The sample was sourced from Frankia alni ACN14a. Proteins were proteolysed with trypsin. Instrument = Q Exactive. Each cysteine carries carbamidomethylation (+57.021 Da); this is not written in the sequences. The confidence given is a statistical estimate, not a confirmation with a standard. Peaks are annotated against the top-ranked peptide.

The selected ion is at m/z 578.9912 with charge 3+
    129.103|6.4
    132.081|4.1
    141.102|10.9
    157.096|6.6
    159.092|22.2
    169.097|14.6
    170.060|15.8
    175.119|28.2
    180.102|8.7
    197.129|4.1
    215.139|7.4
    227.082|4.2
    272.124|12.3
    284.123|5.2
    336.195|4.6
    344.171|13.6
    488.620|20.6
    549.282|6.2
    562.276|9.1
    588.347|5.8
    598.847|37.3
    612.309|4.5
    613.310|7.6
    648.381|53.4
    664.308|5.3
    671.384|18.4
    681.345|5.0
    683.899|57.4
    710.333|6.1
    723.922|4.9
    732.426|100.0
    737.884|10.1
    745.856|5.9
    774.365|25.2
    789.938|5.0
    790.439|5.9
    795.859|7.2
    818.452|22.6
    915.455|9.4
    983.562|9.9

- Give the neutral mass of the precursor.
  1733.952 Da. Working: subtract the proton mass 1.00728 from the m/z, then multiply by 3.

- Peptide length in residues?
  Length: 17 residues.

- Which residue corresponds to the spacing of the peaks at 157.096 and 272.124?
  The difference is 115.028, which corresponds to aspartate (D), residue mass 115.027.

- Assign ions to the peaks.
    175.119 y1 +R
  588.347 y5
  983.562 y9
  598.847 y11++ +GR
  648.381 y12++ +V
  683.899 y13++ +A
  732.426 y14++ +P
  488.620 y14+++
  789.938 y15++ +D
  818.452 y16++ +G
  157.096 b2 +VG
  272.124 b3 +D
  129.103 a2
  141.102 int PA-CO
  169.097 int PA
  197.129 int TL-H2O
  215.139 int TL
  284.123 int DPA
  790.439 y15++ isotope

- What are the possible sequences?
  VGDPAVGRPAQVAQTLR
Estimated confidence: very strong
Alternative assignments: none